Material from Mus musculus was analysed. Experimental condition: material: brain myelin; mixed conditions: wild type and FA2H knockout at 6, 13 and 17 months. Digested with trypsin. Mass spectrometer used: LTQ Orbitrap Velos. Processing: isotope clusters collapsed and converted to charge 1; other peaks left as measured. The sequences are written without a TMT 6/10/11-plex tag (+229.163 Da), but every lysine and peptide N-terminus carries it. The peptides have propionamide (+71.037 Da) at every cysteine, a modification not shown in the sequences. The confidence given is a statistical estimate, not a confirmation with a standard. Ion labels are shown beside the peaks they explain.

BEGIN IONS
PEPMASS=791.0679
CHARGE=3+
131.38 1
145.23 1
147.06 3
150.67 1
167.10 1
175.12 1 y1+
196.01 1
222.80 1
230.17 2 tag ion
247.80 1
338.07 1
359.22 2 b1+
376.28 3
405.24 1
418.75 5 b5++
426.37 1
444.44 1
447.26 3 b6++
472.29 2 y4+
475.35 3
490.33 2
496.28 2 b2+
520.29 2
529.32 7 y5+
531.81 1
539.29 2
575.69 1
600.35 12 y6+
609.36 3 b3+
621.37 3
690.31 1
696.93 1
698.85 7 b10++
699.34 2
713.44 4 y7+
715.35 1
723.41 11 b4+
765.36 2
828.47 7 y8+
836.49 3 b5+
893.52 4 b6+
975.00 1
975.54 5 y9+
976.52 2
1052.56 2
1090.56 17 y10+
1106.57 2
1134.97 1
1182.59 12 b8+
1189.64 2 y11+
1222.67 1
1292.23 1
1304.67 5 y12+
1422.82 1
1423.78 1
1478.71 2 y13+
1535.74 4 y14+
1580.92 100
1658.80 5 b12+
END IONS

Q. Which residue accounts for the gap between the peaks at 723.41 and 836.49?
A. The residue mass of leucine or isoleucine (L/I) is 113.08, which matches the gap of 113.08.

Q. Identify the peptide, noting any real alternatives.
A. EHINLGCDVDFDIAGPSIR
Posterior probability: 0.99

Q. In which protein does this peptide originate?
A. Non-selective voltage-gated ion channel VDAC1 (Vdac1, Q60932), residues 134 to 152.

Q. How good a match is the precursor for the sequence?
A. theoretical_mz=791.0686; error=-0.9 ppm.